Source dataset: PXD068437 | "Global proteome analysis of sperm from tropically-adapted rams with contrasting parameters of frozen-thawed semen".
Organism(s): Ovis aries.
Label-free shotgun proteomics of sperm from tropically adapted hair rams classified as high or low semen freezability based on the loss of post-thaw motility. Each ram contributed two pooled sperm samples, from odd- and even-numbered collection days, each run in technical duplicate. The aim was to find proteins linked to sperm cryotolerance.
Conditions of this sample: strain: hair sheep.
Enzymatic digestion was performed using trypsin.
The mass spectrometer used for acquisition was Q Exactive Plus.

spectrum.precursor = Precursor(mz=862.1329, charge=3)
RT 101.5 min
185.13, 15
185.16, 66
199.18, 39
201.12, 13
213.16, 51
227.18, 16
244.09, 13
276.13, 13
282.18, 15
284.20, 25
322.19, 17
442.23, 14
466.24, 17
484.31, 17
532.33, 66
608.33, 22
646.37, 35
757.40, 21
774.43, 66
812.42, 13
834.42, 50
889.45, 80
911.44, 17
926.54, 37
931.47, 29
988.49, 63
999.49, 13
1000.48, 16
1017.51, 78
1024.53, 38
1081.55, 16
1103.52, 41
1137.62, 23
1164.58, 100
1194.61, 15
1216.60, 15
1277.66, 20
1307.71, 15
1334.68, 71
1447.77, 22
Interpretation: LIKEPSPDSGLLGLFQDQNPLFR
Conf.: 0.99
Modifications: none | Calculated monoisotopic mass: 2583.3697 Da | Precursor mass error: +2.8 ppm | Share of listed intensity explained: 63% | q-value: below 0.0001 | Measured neutral mass: 2583.377 Da
Fragment annotation: 199.18 = a2, 227.18 = b2, 244.09 = int. QD, 276.13 = int. FQ, 282.18 = b5-H2O++, 284.20 = int. GLL, 322.19 = y2, 442.23 = int. KEPS, 484.31 = b4, 532.33 = y4, 646.37 = y5, 757.40 = y6-NH3, 774.43 = y6, 889.45 = y7, 999.49 = y8-H2O, 1000.48 = y8-NH3, 1017.51 = y8, 1024.53 = b10, 1137.62 = b11, 1164.58 = y9, 1277.66 = y10, 1307.71 = b13, 1334.68 = y11, 1447.77 = y12